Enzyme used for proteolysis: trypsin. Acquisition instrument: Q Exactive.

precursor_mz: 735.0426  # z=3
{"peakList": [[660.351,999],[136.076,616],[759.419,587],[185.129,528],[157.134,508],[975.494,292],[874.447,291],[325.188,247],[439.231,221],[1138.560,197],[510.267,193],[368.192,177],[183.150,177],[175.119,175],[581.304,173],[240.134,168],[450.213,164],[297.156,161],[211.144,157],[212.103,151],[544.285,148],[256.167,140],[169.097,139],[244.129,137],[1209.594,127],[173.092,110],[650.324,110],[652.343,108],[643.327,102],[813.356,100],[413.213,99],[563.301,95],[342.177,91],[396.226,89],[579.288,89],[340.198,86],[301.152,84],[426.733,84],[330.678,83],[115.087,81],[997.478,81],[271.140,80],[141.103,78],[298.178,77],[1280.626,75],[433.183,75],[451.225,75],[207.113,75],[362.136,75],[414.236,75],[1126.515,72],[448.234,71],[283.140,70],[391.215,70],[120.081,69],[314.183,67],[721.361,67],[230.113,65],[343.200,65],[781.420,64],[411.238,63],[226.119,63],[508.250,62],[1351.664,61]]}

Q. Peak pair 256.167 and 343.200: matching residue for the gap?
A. The match is serine (S): gap 87.033, residue mass 87.032.

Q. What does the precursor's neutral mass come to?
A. Neutral mass: 2202.106 Da; formula: (m/z − 1.00728) × 3.

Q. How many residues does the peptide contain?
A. 24 residues.

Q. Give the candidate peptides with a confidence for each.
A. ALASAPAAGAAAAAYTDVPISGMR [0.99]

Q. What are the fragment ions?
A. 175.119: y(1), 450.213: y(4), 563.301: y(5), 660.351: y(6), 330.678: y(6)++, 759.419: y(7), 874.447: y(8), 975.494: y(9), 1138.560: y(10), 1209.594: y(11), 1280.626: y(12), 1351.664: y(13), 185.129: b(2), 256.167: b(3), 343.200: b(4), 414.236: b(5), 781.420: b(10), 433.183: y(4)-NH3, 643.327: y(6)-NH3, 325.188: b(4)-H2O, 396.226: b(5)-H2O, 157.134: a(2), 141.103: AP-CO internal, 169.097: AP internal, 183.150: PI-CO internal, 211.144: PI internal, 212.103: ASA-H2O internal, 230.113: ASA internal, 240.134: APA internal, 271.140: AAGA internal, 297.156: PAAG internal, 298.178: PIS internal, 368.192: PAAGA internal, 439.231: PAAGAA internal, 136.076: immonium Y

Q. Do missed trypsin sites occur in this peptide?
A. The peptide contains none.